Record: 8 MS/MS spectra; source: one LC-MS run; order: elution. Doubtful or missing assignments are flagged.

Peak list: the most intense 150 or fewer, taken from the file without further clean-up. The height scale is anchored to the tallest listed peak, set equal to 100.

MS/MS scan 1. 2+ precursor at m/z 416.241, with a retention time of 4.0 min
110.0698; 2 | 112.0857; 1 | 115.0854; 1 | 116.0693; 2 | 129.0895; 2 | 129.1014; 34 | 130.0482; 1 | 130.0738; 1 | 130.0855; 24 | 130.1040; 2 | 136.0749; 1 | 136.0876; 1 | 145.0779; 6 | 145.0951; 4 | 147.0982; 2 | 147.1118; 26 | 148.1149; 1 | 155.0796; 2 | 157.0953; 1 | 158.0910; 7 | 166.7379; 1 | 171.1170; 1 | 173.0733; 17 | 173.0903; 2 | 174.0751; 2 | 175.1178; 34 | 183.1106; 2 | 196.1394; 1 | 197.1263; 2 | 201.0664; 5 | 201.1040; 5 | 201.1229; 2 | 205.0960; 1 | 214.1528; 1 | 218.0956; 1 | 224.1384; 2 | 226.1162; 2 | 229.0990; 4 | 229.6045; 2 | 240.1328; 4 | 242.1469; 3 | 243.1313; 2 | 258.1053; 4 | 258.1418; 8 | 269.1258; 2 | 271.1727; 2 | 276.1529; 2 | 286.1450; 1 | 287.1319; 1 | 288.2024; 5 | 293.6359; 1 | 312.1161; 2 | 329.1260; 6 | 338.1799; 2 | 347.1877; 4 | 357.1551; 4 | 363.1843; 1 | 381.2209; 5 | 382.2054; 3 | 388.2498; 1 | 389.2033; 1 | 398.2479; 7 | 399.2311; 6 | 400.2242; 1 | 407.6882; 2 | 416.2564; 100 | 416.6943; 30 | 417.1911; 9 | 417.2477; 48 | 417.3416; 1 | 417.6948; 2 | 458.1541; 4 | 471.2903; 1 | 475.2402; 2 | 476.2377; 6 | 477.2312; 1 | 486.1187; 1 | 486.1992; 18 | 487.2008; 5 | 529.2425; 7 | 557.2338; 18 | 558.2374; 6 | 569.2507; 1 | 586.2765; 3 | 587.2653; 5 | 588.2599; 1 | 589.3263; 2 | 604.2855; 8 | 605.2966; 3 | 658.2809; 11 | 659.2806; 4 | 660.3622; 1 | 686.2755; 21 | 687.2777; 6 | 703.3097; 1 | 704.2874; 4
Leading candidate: no reliable match

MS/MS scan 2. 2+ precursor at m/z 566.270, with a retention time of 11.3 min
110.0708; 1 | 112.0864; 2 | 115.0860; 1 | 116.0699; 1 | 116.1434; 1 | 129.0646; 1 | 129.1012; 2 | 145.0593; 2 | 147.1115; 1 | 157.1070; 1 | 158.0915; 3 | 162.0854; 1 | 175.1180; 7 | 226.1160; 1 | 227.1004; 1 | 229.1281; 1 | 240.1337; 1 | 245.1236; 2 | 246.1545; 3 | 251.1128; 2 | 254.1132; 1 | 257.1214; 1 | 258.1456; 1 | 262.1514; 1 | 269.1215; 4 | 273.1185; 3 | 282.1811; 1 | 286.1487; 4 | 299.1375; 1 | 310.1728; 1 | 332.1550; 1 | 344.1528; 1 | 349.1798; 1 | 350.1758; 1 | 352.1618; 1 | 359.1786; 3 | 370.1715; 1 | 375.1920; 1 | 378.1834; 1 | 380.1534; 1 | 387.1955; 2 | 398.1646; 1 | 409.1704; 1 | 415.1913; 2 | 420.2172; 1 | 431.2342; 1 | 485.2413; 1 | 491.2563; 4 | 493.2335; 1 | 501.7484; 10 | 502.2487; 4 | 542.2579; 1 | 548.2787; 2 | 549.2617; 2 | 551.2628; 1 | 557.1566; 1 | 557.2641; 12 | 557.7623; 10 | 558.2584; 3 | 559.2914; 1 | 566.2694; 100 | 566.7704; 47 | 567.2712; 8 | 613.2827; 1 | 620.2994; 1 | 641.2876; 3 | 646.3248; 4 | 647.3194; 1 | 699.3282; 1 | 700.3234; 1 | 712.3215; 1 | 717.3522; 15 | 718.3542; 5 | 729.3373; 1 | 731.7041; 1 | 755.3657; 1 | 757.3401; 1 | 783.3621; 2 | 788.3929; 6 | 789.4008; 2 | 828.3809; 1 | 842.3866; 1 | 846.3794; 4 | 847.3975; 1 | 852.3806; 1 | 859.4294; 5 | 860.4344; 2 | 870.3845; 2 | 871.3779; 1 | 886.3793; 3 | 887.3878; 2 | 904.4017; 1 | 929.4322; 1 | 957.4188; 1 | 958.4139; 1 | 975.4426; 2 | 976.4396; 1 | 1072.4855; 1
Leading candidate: EREPEAASSR (0.99)
Residues the ladder does not order: none
Matched peaks:
175.1180  y1
262.1514  y2
349.1798  y3
420.2172  y4
491.2563  y5
620.2994  y6
717.3522  y7
359.1786  y7++
846.3794  y8
501.7484  y9++
286.1487  b2
415.1913  b3
641.2876  b5
712.3215  b6
783.3621  b7
870.3845  b8
957.4188  b9
157.1070  y1-H2O
158.0915  y1-NH3
245.1236  y2-NH3
332.1550  y3-NH3
699.3282  y7-H2O
700.3234  y7-NH3
350.1758  y7-H2O++
828.3809  y8-H2O
493.2335  y9-NH3++
269.1215  b2-NH3
398.1646  b3-NH3
852.3806  b8-H2O
387.1955  a3
755.3657  a7
557.2641  prec-H2O++
566.2694  prec++
227.1004  internal EP
112.0864  immonium R-NH3
502.2487  y9++ isotope
557.7623  prec-H2O++ isotope
566.7704  prec++ isotope
567.2712  prec++ 2nd isotope
718.3542  y7 isotope
958.4139  b9 isotope
Probable co-eluting peptide: GNTPATGTTQGK (2+), giving y1 147.1115, b3 273.1185, b4 370.1715, b6 542.2579, b10 929.4322

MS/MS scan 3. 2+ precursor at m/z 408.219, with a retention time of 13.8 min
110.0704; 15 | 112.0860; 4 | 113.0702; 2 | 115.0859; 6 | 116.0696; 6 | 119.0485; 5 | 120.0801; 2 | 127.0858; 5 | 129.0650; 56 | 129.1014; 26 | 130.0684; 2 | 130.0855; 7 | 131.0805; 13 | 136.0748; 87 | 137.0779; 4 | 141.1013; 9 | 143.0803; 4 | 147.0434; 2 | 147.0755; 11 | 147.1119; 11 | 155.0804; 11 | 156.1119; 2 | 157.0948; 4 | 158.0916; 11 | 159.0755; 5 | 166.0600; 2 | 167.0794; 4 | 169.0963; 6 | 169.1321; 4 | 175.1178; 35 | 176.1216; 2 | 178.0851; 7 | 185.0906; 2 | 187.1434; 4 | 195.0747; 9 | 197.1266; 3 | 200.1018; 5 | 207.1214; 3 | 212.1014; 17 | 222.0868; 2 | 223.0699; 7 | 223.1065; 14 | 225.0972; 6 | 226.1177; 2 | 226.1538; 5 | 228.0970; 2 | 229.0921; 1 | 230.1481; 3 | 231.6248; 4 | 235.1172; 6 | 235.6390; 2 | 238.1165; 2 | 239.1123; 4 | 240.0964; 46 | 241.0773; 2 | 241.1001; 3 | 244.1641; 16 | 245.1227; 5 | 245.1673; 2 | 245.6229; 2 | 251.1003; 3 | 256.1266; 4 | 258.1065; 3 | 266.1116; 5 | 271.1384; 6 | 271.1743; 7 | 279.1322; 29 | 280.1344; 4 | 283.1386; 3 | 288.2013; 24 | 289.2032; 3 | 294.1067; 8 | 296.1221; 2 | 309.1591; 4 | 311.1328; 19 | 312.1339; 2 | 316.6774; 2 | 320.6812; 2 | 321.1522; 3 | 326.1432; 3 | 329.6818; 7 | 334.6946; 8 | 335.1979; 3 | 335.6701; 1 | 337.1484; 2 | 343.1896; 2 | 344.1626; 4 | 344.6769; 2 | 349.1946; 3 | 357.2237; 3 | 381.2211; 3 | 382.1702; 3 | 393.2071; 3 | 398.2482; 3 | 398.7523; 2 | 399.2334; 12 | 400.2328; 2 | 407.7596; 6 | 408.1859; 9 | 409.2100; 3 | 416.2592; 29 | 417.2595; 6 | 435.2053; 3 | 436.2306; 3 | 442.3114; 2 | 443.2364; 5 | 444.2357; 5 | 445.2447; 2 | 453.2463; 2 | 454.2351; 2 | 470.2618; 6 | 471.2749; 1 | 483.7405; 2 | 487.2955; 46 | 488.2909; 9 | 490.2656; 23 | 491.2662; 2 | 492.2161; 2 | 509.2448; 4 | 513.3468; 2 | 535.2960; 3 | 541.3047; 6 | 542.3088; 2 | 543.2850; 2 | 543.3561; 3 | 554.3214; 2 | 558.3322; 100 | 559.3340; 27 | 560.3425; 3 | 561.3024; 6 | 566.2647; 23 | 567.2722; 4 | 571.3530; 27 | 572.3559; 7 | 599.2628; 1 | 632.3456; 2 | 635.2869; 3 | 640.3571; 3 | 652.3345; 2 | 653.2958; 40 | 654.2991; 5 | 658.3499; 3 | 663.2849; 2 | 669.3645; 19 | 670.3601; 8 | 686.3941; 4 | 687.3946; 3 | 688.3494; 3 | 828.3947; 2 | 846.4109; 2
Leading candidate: EQAAQLR (0.95)
Residues the ladder does not order: none
Matched peaks:
175.1178  y1
288.2013  y2
416.2592  y3
487.2955  y4
558.3322  y5
686.3941  y6
258.1065  b2
158.0916  y1-NH3
271.1743  y2-NH3
398.2482  y3-H2O
399.2334  y3-NH3
235.6390  y4-NH3++
541.3047  y5-NH3
669.3645  y6-NH3
240.0964  b2-H2O
241.0773  b2-NH3
311.1328  b3-H2O
382.1702  b4-H2O
271.1384  internal QAA
112.0860  immonium R-NH3
176.1216  y1 isotope
241.1001  b2-H2O isotope
289.2032  y2 isotope
312.1339  b3-H2O isotope
400.2328  y3-NH3 isotope
417.2595  y3 isotope
542.3088  y5-NH3 isotope
559.3340  y5 isotope
560.3425  y5 2nd isotope
687.3946  y6 isotope

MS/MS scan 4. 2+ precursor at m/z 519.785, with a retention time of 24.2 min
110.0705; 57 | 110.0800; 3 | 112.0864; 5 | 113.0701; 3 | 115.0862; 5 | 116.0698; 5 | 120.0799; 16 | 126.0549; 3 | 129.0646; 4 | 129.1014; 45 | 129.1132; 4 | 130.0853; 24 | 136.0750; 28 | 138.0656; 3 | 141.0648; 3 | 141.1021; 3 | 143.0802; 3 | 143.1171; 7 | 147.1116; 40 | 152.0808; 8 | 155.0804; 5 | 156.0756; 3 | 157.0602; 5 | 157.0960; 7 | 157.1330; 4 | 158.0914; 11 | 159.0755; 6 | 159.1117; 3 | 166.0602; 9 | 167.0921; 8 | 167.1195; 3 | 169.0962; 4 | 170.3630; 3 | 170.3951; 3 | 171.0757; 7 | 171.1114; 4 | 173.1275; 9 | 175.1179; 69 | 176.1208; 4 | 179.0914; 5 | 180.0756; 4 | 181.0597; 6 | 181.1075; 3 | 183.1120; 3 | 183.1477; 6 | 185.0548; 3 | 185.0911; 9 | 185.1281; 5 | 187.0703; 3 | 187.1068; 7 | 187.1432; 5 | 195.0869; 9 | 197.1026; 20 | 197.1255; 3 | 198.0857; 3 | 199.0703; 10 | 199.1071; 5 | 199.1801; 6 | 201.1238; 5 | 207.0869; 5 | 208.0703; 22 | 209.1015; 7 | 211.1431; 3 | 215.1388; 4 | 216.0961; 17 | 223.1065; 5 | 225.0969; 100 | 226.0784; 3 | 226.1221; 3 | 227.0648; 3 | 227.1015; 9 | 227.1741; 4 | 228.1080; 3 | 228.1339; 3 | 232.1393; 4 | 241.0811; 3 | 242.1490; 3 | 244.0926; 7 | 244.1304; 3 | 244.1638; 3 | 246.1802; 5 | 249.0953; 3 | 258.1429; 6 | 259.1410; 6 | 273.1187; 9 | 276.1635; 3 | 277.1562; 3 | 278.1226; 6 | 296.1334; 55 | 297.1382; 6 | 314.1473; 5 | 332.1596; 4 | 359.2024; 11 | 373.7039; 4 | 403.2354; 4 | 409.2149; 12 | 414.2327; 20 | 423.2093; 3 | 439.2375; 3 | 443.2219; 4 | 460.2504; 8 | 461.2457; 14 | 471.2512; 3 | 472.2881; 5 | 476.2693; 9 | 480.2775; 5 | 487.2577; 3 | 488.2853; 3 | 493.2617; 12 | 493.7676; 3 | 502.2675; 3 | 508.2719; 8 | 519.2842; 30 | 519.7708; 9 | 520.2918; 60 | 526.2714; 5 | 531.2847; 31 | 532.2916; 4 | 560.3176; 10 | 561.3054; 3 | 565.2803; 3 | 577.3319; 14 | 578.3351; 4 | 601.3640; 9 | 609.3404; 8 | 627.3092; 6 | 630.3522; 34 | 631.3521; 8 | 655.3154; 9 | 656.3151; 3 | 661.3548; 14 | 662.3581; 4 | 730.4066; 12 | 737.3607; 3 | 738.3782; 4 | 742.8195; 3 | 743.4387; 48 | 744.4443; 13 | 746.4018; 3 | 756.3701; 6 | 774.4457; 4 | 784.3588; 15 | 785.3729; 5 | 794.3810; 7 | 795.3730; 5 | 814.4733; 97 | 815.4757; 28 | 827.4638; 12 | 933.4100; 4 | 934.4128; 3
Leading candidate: none found

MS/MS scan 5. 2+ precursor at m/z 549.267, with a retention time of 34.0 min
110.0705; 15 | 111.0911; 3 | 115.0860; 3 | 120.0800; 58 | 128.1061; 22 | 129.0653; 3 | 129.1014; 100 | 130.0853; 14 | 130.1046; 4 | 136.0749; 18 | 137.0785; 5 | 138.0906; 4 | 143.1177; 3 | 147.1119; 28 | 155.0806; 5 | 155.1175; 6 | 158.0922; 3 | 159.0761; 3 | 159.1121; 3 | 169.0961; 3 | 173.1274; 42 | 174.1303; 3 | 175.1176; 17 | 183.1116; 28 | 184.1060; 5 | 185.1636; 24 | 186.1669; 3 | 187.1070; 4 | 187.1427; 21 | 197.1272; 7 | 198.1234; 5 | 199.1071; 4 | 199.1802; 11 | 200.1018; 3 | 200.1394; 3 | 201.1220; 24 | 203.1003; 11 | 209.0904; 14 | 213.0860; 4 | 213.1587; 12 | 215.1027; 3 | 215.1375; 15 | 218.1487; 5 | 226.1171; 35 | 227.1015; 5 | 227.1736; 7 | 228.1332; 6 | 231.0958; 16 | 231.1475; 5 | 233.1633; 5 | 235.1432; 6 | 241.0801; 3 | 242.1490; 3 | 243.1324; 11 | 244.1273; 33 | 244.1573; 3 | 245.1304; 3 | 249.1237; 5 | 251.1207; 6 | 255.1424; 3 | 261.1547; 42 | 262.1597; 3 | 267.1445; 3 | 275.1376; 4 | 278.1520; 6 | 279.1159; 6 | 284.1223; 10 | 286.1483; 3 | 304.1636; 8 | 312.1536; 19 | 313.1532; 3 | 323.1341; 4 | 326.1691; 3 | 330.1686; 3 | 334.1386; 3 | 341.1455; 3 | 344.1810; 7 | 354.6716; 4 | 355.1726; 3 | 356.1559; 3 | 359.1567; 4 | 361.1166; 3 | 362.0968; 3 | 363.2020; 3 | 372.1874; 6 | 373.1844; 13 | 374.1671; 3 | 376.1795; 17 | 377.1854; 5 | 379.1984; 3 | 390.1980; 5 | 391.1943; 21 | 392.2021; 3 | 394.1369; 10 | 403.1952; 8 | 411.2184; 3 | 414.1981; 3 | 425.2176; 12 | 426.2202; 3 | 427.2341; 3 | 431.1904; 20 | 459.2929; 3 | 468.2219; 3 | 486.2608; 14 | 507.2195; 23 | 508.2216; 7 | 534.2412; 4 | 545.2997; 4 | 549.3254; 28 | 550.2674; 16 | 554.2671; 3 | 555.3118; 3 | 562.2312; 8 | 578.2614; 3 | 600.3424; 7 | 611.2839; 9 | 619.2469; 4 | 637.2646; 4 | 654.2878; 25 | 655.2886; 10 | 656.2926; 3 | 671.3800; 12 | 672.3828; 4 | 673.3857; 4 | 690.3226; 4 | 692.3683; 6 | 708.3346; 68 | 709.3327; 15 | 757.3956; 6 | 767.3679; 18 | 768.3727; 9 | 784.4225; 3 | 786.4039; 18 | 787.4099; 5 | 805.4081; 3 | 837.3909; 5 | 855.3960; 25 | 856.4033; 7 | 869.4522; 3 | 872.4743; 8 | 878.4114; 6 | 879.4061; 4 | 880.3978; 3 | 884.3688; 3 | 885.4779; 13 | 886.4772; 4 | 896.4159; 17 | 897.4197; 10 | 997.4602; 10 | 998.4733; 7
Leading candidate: no confident match

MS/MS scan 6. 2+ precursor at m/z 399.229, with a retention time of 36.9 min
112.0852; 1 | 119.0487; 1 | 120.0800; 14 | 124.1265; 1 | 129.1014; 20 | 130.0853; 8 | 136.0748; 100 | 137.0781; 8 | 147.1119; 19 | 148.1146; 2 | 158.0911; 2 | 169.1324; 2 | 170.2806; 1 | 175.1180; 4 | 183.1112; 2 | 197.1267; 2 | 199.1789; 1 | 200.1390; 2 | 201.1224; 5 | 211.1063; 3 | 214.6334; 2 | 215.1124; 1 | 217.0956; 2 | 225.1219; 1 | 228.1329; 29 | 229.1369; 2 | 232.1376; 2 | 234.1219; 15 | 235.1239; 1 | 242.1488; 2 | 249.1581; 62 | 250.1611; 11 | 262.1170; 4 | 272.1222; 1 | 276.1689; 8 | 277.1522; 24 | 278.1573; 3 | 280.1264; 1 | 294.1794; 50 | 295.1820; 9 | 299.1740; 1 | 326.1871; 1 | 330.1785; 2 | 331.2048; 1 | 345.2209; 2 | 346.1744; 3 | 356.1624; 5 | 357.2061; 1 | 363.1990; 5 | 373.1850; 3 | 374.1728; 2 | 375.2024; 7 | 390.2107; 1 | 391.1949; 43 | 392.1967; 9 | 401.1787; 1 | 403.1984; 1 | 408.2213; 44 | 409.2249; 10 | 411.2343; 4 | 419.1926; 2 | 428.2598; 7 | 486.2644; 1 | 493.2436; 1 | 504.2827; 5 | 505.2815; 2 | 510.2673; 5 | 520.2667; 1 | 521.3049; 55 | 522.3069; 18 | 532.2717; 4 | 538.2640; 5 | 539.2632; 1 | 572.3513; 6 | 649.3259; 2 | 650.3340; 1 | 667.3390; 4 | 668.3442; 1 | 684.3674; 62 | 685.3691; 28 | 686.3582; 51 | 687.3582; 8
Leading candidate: not identified

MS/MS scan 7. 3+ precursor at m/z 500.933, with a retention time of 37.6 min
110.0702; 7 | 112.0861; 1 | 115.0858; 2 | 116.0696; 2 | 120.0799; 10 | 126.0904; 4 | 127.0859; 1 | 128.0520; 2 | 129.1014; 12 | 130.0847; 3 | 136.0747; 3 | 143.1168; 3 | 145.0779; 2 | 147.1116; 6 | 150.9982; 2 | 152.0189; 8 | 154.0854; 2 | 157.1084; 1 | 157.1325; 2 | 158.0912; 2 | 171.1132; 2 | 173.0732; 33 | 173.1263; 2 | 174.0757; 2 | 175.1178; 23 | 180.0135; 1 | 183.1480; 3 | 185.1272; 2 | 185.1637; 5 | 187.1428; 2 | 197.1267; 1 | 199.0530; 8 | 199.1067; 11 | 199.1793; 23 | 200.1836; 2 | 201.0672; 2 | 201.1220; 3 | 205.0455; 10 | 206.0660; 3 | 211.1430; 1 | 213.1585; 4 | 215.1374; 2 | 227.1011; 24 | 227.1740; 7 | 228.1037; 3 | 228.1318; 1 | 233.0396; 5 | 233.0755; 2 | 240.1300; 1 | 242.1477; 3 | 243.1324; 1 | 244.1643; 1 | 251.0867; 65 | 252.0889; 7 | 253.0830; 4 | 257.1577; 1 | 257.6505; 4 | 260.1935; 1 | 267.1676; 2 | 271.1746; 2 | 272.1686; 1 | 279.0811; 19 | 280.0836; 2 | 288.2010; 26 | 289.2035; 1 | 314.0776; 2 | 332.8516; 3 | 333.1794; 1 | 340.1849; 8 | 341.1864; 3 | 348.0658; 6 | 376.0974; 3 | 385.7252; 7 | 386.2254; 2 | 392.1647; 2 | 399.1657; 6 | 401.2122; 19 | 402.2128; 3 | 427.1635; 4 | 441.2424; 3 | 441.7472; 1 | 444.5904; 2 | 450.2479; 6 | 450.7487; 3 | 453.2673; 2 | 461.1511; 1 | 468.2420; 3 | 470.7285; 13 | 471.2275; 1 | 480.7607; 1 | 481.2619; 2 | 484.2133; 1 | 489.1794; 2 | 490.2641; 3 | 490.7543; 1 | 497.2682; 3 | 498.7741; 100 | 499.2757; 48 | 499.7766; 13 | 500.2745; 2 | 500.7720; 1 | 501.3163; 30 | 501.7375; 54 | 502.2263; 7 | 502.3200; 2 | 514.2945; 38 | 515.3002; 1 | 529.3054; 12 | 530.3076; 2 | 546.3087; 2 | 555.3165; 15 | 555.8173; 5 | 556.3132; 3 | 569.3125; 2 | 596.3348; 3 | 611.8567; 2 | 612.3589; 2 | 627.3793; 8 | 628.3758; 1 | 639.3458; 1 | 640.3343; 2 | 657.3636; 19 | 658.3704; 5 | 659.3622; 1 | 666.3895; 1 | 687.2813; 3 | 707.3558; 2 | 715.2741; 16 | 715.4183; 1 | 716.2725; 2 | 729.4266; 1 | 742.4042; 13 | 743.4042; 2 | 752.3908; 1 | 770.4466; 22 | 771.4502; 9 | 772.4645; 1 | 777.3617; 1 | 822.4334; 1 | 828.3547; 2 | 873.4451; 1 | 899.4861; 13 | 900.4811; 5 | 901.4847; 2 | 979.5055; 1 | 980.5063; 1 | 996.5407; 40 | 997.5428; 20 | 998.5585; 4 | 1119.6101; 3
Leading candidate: unknown

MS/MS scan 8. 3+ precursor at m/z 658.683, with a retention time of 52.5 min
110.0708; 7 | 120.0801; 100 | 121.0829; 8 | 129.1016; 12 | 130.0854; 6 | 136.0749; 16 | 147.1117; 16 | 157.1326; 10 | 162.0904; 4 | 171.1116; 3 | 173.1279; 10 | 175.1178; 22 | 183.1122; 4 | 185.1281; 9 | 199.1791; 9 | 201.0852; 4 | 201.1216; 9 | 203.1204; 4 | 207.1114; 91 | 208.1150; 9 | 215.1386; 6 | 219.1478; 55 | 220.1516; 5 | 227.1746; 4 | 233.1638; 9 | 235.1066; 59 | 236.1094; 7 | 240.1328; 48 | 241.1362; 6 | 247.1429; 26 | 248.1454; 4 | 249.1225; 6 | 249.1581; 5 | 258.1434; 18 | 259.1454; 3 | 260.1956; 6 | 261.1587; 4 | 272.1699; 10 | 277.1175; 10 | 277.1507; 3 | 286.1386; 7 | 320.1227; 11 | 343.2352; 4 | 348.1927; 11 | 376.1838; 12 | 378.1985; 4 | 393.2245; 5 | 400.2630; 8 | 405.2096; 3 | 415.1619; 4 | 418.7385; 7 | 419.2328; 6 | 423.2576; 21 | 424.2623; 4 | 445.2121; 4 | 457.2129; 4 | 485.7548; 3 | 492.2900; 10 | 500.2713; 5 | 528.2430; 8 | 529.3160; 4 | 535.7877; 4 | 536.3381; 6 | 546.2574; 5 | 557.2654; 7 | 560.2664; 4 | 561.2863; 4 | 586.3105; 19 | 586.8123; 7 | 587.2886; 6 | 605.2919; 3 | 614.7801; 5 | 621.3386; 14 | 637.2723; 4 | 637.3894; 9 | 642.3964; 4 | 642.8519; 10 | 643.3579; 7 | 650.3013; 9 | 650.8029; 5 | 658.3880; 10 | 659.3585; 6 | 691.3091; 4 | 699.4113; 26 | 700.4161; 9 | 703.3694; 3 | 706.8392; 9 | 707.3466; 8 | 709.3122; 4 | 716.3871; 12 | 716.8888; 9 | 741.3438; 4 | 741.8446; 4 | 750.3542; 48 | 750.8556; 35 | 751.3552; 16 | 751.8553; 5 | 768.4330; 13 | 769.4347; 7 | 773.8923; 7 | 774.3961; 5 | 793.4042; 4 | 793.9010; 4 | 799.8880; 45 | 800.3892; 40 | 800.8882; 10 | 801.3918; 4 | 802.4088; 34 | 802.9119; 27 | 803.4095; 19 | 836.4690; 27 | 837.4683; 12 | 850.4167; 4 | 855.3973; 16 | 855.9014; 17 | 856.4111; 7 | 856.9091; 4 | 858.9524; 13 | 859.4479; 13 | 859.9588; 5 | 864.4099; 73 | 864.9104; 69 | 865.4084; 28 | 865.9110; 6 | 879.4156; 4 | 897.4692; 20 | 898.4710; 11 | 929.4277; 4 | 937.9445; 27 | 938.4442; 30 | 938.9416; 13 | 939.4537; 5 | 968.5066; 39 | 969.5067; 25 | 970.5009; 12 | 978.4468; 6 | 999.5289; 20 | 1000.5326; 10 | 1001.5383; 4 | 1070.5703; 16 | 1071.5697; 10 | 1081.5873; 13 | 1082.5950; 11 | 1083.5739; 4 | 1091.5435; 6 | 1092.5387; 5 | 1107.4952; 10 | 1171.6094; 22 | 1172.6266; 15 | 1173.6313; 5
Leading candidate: GSLLGDFLTAYHGLEKPR (0.99)
Residues the ladder does not order: G1-L3, L14-E15
Matched peaks:
175.1178  y1
272.1699  y2
400.2630  y3
642.3964  y5
699.4113  y6
836.4690  y7
418.7385  y7++
999.5289  y8
500.2713  y8++
1070.5703  y9
535.7877  y9++
1171.6094  y10
586.3105  y10++
642.8519  y11++
716.3871  y12++
773.8923  y13++
802.4088  y14++
858.9524  y15++
258.1434  b3
793.4042  y14-H2O++
240.1328  b3-H2O
286.1386  internal LGD
320.1227  internal GDF
376.1838  internal DFL
110.0708  immonium H
120.0801  immonium F
136.0749  immonium Y
121.0829  immonium F isotope
241.1362  b3-H2O isotope
259.1454  b3 isotope
586.8123  y10++ isotope
643.3579  y11++ isotope
700.4161  y6 isotope
716.8888  y12++ isotope
774.3961  y13++ isotope
793.9010  y14-H2O++ isotope
802.9119  y14++ isotope
803.4095  y14++ 2nd isotope
837.4683  y7 isotope
859.4479  y15++ isotope
1000.5326  y8 isotope
1001.5383  y8 2nd isotope
1071.5697  y9 isotope

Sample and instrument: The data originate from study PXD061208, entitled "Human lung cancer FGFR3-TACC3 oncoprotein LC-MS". The sample was taken from Homo sapiens. Sample conditions: strain: A549; material: cell lysate immunoprecipitate; extract: anti-FLAG immunoprecipitation. Protease used: trypsin. MS2 spectra: HCD, acquired on Orbitrap Exploris 480.